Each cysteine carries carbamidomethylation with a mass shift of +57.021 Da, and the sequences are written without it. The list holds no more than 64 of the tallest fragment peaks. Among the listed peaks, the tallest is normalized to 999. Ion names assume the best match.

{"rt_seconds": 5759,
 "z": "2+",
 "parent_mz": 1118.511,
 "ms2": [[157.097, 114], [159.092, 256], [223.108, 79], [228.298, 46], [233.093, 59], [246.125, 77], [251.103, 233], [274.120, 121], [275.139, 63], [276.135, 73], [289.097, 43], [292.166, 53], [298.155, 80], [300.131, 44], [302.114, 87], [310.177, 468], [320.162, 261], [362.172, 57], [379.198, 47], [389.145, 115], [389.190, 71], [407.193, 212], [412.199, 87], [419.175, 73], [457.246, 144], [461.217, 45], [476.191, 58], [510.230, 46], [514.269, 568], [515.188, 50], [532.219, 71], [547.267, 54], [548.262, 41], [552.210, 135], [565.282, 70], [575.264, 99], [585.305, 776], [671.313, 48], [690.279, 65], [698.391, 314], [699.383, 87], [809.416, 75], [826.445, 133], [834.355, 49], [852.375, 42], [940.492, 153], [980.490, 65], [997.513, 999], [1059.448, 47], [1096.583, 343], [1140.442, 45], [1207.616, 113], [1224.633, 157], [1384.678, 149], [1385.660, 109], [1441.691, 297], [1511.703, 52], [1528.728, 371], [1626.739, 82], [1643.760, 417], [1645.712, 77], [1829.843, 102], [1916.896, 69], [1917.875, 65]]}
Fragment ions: {"y2 +YK": 310.177, "y3 +F": 457.246, "y4 +G": 514.269, "y5 +A": 585.305, "y6 +I": 698.391, "y7 +Q": 826.445, "y8 +N": 940.492, "y9 +G": 997.513, "y10 +V": 1096.583, "y11 +Q": 1224.633, "y12 +C": 1384.678, "y13 +G": 1441.691, "y14 +S": 1528.728, "y15 +D": 1643.760, "y16 +W": 1829.843, "b2 +GV": 157.097, "b3 +Y": 320.162, "b4 +S": 407.193, "b10": 1140.442, "y7-17": 809.416, "y9-17": 980.490, "y11-17": 1207.616, "y14-17": 1511.703, "y15-17": 1626.739, "b5-18": 575.264, "a3": 292.166, "a4": 379.198, "internal YS-28": 223.108, "internal YS-18": 233.093, "internal SW-28": 246.125, "internal YS": 251.103, "internal SW": 274.120, "internal AGF": 276.135, "internal CQ": 289.097, "internal GNQ": 300.131, "internal WD": 302.114, "internal SWD": 389.145, "internal YSWD": 552.210, "imm(W)": 159.092}
Best hit: GVYSWDSGCQVGNQIAGFYK
Assignment confidence: 99%
Runners-up: none close
Modified residues: only the fixed ones; Share of listed intensity explained: 83%; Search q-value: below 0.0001; Precursor neutral mass: 2235.007 Da

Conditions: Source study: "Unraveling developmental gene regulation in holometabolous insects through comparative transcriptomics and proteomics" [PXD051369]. The sample is from Bombyx mori. Recorded for this sample: material: whole animal; time: pupa, day 3 post-pupation; stage: pupa. Proteins were cut into peptides with trypsin. The fragmentation method was HCD, and the measurements were made on Orbitrap Exploris 480.